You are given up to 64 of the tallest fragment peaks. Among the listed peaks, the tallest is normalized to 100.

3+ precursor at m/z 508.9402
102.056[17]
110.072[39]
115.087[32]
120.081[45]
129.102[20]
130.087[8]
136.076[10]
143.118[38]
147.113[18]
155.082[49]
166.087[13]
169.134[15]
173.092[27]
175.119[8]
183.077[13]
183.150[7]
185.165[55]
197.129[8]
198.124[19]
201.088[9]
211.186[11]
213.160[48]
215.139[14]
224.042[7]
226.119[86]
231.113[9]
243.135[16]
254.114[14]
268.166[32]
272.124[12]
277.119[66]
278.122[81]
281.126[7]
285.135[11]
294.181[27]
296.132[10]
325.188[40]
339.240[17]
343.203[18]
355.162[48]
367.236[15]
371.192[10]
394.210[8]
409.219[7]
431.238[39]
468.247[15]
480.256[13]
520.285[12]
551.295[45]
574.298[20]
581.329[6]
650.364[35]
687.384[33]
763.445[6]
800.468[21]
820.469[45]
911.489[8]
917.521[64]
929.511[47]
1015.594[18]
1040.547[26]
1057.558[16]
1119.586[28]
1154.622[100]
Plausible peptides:
1. EAAVPQEIIE[Methyl]HFK, probable
Modifications: methylation on E10 | Formula: C70H109N17O21 | Precursor mass error: +0.2 ppm | Intensity explained: 43% | Backbone bonds with an ion: 11 of 12 | Protein match: Citrate synthase 2 (citZ, P39120) | Neutral mass: 1523.799 Da | Residues the ladder does not order: E1-A2
Fragment assignments:
1154.622,y9+
355.162,int(PQE)
929.511,y7+
120.081,immonium F
325.188,int(VPQ)
431.238,y3+
110.072,immonium H
687.384,y5+
268.166,int(AVP)
294.181,y2+
173.092,a2+
1040.547,y8-NH3+
800.468,y6+
574.298,y4+
129.102,y1-H2O+
147.113,y1+
102.056,a1+
1057.558,y8+
468.247,b5+
254.114,b3-H2O+
183.077,b2-H2O+
272.124,b3+
520.285,y8-H2O++
371.192,b4+
201.088,b2+
130.087,y1-NH3+
394.210,int(IE[Methyl]H)
581.329,int(PQEII)

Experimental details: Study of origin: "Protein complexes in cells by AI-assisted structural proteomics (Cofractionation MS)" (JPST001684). Species of origin: Bacillus subtilis subsp. subtilis str. 168. Sample conditions: strain: 168. The proteins were cleaved with trypsin. Spectra from Q Exactive.